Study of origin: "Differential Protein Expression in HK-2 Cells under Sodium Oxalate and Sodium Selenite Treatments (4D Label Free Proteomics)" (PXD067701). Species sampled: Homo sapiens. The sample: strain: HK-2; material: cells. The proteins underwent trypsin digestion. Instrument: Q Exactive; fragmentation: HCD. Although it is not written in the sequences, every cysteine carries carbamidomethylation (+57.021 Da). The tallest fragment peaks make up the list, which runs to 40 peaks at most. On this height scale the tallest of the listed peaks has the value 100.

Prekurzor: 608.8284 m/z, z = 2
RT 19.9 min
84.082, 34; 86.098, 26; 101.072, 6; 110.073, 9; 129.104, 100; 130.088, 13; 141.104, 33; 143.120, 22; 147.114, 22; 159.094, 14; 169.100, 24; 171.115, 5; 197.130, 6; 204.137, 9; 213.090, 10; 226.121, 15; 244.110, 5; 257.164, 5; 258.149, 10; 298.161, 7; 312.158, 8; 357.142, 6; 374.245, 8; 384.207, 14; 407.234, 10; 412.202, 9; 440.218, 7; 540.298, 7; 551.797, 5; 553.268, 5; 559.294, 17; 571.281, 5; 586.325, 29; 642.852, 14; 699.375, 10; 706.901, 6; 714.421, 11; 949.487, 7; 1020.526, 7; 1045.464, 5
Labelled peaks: y1 at 147.11, y2 at 204.14, y9 at 949.49, y10 at 1020.53, y11++ at 559.29, b2 at 197.13, y1-H2O at 129.10, y1-NH3 at 130.09, imm. K-NH3 at 84.08, imm. L/I at 86.10, imm. Q at 101.07
Peptide matches: {"VPASQCGSLIGK": "90%"}
Modified residues: only the fixed ones | Elemental formula: C51H89N15O17S | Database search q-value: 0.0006 | Measured neutral mass: 1215.642 Da | Specificity: one end was not made by the enzyme | Residues the ladder does not order: S4-I10